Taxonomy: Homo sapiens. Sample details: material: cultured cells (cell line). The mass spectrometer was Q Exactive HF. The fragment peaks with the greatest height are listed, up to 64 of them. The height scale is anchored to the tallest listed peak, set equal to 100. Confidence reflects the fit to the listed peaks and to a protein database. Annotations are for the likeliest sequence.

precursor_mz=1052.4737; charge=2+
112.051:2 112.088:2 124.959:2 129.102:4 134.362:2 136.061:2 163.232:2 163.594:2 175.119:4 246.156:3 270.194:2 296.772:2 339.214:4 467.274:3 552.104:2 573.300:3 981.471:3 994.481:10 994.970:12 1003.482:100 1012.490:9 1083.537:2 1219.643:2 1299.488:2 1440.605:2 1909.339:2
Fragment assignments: none made
Match: no confident match
Precursor neutral mass: 2102.933 Da